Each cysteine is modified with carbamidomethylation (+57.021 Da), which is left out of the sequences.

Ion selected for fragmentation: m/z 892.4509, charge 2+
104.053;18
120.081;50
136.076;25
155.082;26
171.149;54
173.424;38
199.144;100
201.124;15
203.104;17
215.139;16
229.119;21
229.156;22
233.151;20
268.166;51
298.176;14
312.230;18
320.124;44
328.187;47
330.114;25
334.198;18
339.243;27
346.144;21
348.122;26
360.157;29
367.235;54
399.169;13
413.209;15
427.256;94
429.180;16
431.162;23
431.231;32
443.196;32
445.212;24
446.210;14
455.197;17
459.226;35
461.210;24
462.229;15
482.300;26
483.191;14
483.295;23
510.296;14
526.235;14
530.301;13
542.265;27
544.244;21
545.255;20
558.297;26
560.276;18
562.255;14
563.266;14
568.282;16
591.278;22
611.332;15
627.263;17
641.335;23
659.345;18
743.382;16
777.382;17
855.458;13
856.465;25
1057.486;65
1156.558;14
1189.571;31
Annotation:
  627.263 y5
  1057.486 y9
  1156.558 y10
  399.169 b4-NH3
  120.081 immonium F
  136.076 immonium Y
Leading candidate: FNPGLVVPGIYYSDDK
Certainty: 0.55
Alternative assignments: none
Observed mass: 1782.887 Da

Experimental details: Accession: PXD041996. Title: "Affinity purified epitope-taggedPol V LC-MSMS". Species: Arabidopsis thaliana. RNA polymerase V was affinity purified from an Arabidopsis thaliana T87 cell line stably expressing FLAG-tagged NRPE1 and analysed by LC-MS/MS to confirm its subunit composition, supporting a cryo-EM structure of the Pol V elongation complex bound to KTF1. A single run was acquired. Cleavage enzyme: trypsin. MS instrument: Q Exactive | fragmentation: HCD.